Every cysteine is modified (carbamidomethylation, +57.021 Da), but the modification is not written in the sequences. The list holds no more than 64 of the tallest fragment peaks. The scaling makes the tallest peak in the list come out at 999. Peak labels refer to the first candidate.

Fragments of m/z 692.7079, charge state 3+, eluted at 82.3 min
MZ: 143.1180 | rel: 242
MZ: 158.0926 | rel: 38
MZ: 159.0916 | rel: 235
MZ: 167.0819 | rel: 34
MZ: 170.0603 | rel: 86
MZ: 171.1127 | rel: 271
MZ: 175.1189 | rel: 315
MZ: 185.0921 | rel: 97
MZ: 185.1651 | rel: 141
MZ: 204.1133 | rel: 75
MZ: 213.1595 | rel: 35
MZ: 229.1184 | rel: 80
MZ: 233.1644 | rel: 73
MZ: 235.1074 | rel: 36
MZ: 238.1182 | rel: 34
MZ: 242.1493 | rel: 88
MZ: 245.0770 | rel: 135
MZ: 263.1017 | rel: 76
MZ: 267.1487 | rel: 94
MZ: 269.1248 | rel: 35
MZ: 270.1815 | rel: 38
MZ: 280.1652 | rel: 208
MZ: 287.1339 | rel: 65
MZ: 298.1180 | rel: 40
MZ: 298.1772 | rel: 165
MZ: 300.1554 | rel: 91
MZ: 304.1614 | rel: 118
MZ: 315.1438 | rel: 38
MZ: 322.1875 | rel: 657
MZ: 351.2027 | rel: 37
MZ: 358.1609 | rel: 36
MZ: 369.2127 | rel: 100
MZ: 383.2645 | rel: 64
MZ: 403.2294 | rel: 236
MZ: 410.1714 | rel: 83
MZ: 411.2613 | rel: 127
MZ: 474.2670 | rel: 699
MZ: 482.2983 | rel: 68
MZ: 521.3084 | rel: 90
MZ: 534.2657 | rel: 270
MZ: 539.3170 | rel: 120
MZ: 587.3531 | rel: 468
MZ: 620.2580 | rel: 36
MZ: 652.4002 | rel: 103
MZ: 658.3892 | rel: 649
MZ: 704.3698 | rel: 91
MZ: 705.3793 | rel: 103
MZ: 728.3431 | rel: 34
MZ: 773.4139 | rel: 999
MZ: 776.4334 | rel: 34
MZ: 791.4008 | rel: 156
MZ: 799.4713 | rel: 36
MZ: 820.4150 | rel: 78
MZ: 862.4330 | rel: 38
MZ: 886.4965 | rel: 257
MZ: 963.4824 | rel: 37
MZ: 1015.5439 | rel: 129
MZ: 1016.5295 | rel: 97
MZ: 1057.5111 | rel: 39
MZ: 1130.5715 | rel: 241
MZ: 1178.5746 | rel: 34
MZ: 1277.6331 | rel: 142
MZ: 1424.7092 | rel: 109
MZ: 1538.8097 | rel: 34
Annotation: y(1) +R at 175.1189, y(2) +E at 304.1614, y(3) +V at 403.2294, y(4) +A at 474.2670, y(5) +L at 587.3531, y(6) +A at 658.3892, y(7) +D at 773.4139, y(8) +L at 886.4965, y(9) +E at 1015.5439, y(10) +D at 1130.5715, y(11) +F at 1277.6331, y(12) +F at 1424.7092, b(2) +AV at 171.1127, b(3) +A at 242.1493, b(6) +PSI at 539.3170, b(7) +I at 652.4002, b(8) +F at 799.4713, y(1)-NH3 at 158.0926, y(2)-NH3 at 287.1339, b(6)-H2O at 521.3084, a(2) at 143.1180, int(PS-H2O) at 167.0819, int(PS) at 185.0921, int(LD) at 229.1184, int(FD-CO) at 235.1074, int(DE) at 245.0770, int(FD) at 263.1017, int(PSI-H2O) at 280.1652, int(PSI) at 298.1772, int(LDA) at 300.1554, int(DEL) at 358.1609, int(APSI) at 369.2127, int(FFD) at 410.1714, int(PSII) at 411.2613
Candidate: AVAPSIIFFDELDALAVER
Confidence: confident
Formula: C96H150N22O29; Precursor mass error: +3.8 ppm; Matched intensity: 70%; Bonds covered: 15 of 18; From protein: ATPase family gene 2 protein homolog A (AFG2A, Q8NB90)

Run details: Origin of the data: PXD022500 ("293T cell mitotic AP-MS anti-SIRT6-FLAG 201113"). Source organism: Homo sapiens. The sample: strain: HEK293T; material: cells; treatment: paclitaxel (mitotic arrest); time: mitosis; medium: DMEM with 10% fetal bovine serum; extract: anti-FLAG immunoprecipitation, in-gel digest. The protease here was trypsin. Fragmentation by HCD; spectra measured on Q Exactive HF.